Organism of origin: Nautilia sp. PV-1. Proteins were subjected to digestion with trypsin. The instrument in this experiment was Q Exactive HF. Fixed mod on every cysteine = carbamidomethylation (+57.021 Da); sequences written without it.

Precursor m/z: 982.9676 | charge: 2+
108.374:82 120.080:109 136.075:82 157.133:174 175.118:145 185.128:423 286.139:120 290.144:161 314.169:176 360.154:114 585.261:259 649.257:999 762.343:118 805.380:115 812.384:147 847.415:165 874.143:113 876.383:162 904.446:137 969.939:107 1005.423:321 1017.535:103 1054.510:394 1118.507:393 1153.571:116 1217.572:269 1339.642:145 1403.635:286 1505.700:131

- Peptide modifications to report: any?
  Yes. Mods: oxidation on M14.

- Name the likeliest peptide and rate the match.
  #1 ALEFTGEVIENLPM[Oxidation]DDR	0.99

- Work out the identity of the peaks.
  y5 649.257
b2 185.128
y9-CH4SO 1054.510
y9 1118.507
y8 1005.423
y12 1403.635
y10 1217.572
y5-CH4SO 585.261
b3 314.169
a2 157.133
b8 847.415
y7 876.383
y2 290.144
y7-CH4SO 812.384
y12-CH4SO 1339.642
y1 175.118
int(GEV) 286.139
y6 762.343
y10-CH4SO 1153.571
immonium F 120.080

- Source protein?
  3-isopropylmalate dehydratase large subunit (leuC, B9L6Y8, Nautilia profundicola), residues 194 to 210.